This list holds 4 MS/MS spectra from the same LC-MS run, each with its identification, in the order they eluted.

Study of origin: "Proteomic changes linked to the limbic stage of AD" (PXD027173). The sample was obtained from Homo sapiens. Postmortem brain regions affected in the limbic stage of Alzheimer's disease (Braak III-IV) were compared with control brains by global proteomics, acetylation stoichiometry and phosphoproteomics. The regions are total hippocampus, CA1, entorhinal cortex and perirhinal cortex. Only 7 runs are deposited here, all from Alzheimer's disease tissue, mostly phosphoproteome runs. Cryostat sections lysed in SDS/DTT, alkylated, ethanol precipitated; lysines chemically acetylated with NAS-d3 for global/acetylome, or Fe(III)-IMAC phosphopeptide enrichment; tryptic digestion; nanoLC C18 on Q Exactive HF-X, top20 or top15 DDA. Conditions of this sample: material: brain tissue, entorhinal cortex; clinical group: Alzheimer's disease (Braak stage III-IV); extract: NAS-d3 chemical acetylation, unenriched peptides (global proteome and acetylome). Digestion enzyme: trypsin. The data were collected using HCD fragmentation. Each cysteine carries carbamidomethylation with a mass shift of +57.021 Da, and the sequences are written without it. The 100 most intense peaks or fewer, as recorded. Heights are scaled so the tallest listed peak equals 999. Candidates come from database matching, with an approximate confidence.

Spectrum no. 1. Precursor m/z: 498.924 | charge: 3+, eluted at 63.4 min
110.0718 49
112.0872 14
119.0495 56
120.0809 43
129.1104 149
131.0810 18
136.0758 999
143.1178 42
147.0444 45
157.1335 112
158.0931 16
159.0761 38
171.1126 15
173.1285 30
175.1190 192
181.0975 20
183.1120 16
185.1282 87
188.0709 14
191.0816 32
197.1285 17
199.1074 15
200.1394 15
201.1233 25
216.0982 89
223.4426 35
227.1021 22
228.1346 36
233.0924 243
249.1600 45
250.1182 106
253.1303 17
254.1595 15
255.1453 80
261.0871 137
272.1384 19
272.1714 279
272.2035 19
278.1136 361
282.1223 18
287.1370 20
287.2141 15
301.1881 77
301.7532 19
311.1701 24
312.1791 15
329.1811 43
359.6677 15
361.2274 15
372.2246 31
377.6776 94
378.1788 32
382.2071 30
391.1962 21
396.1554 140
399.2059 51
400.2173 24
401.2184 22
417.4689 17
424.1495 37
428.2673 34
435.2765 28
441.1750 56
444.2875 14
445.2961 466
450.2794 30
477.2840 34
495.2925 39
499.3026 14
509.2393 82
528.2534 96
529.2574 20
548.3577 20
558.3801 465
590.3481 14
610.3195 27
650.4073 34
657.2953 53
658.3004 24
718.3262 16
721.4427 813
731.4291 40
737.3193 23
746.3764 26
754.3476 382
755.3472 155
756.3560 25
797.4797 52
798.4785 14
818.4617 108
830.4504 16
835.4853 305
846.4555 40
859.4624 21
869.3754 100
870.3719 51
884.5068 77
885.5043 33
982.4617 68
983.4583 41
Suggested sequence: IATGGIIDPEESHR
Chance of being right: 99%
Runners-up: nothing close
Intensity explained: 22%
Organism: Homo sapiens
Fragment assignments: y1 +R = 175.1190; y2 +H = 312.1791; y3 +S = 399.2059; y4 +E = 528.2534; y5 +E = 657.2953; y6 +P = 754.3476; y6 2+ = 377.6776; y7 +D = 869.3754; y8 +I = 982.4617; b2 +IA = 185.1282; b5 +TGG = 400.2173; y1-NH3 = 158.0931; y6-NH3 = 737.3193; b5-H2O = 382.2071; b6-H2O = 495.2925; a2 = 157.1335; a5 = 372.2246; Imm-H = 110.0718; Imm-R-NH3 = 112.0872; y6 2+ iso1 = 378.1788; y4 iso1 = 529.2574; y5 iso1 = 658.3004; y6 iso1 = 755.3472; y6 iso2 = 756.3560; y7 iso1 = 870.3719; y8 iso1 = 983.4583

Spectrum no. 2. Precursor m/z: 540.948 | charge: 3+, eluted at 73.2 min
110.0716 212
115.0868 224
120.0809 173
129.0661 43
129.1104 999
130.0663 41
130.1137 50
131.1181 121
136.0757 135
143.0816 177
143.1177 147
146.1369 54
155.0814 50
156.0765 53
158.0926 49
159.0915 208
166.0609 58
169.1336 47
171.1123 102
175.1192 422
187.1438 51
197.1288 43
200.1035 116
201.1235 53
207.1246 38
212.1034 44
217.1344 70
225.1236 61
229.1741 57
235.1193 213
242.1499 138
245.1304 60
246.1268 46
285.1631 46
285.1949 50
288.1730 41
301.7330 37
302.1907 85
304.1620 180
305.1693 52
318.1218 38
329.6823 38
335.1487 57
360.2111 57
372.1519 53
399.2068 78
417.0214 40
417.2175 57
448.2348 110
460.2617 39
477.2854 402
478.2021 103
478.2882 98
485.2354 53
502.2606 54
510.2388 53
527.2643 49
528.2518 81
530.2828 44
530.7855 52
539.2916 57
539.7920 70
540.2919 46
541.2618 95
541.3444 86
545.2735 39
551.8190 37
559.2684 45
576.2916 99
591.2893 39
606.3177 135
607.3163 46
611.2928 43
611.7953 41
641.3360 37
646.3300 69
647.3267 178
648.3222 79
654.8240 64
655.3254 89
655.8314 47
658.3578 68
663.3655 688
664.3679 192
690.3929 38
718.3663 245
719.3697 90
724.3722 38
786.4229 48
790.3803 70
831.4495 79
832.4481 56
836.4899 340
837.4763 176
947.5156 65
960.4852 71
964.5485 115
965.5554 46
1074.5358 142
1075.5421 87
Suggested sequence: AAGLPHNEIAAQICR
Chance of being right: 99%
Runners-up: nothing close
Intensity explained: 29%
Fragment assignments: y1 +R = 175.1192; y2 +C = 335.1487; y3 +I = 448.2348; y4 +Q = 576.2916; y5 +A = 647.3267; y6 +A = 718.3663; y7 +I = 831.4495; y8 +E = 960.4852; y9 +N = 1074.5358; y11 2+ +PH = 654.8240; b2 +AA = 143.0816; b3 +G = 200.1035; b8 = 790.3803; y1-NH3 = 158.0926; y2-NH3 = 318.1218; y4-NH3 = 559.2684; a2 = 115.0868; int. AGL = 242.1499; int. PHNE = 478.2021; int. PHNEI = 591.2893; Imm-H = 110.0716; y11 2+ iso1 = 655.3254; y11 2+ iso2 = 655.8314; y6 iso1 = 719.3697; y7 iso1 = 832.4481; y9 iso1 = 1075.5421

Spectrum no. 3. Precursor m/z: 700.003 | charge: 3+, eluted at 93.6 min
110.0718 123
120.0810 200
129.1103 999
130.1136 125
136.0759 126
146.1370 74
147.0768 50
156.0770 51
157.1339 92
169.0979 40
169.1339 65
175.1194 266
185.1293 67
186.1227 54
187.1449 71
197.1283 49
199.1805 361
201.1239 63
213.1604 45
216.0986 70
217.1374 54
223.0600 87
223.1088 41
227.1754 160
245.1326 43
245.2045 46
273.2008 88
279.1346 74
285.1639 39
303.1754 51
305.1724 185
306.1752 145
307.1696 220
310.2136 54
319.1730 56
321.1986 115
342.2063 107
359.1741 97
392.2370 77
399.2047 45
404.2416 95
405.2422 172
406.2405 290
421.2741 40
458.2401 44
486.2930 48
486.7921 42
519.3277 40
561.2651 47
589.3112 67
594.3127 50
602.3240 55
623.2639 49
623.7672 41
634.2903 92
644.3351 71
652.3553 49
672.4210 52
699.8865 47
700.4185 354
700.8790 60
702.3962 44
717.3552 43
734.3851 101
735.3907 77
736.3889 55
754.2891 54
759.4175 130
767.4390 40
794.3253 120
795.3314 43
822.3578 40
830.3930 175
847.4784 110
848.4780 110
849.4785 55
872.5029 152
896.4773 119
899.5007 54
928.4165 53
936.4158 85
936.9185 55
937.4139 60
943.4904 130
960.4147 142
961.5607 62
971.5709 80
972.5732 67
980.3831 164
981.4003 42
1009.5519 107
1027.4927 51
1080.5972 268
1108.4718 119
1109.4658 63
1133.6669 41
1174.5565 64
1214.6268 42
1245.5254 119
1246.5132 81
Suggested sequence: ILDLGNNIHQWCGSNSNR
Chance of being right: 99%
Runners-up: nothing close
Intensity explained: 21%
Organism: Homo sapiens
Fragment assignments: y1 +R = 175.1194; y6 = 634.2903; y7 +C = 794.3253; y9 +QW = 1108.4718; y10 +H = 1245.5254; y10 2+ = 623.2639; y14 2+ = 822.3578; y16 2+ +DL = 936.4158; b2 +IL = 227.1754; b3 +D = 342.2063; y3-NH3 = 359.1741; b11-NH3 2+ = 644.3351; a2 = 199.1805; Imm-H = 110.0718; y10 2+ iso1 = 623.7672; y7 iso1 = 795.3314; y16 2+ iso1 = 936.9185; y16 2+ iso2 = 937.4139; y9 iso1 = 1109.4658

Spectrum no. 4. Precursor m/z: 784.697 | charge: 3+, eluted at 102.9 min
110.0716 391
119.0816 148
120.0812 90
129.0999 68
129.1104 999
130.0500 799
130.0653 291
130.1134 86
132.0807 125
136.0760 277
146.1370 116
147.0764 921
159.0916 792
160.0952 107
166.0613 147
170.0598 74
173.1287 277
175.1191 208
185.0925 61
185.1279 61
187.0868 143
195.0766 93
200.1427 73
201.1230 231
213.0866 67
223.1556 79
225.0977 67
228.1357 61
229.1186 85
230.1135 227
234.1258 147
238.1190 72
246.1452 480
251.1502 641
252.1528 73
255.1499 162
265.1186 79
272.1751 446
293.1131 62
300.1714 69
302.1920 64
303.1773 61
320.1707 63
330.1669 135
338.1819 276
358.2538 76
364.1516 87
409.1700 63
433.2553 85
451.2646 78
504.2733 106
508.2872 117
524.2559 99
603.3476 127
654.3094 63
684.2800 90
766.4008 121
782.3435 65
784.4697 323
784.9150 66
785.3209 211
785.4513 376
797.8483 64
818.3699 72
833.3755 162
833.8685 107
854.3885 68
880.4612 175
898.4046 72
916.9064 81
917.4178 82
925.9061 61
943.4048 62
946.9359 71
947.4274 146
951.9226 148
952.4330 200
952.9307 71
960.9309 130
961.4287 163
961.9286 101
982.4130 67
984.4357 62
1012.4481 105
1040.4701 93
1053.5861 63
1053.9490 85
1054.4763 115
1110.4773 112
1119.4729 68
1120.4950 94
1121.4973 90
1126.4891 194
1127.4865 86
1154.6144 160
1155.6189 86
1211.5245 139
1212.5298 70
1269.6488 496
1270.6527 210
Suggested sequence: LHSLGPEDEGVYHCAPSAWVQ
Chance of being right: 99%
Runners-up: nothing close
Intensity explained: 37%
Organism: Homo sapiens
Fragment assignments: y1 +Q = 147.0764; y2 +V = 246.1452; b2 +LH = 251.1502; b3 +S = 338.1819; b4 +L = 451.2646; b5 +G = 508.2872; b6 2+ +P = 303.1773; b14 2+ = 797.8483; b15 2+ +A = 833.3755; b18 2+ +PSA = 960.9309; y1-NH3 = 130.0500; y2-H2O = 228.1357; y2-NH3 = 229.1186; b3-H2O = 320.1707; b4-H2O = 433.2553; b18-H2O 2+ = 951.9226; a2 = 223.1556; Imm-H = 110.0716; Imm-Y = 136.0760; Imm-W = 159.0916; Imm-W iso1 = 160.0952; b2 iso1 = 252.1528; b18 2+ iso1 = 961.4287; b18 2+ iso2 = 961.9286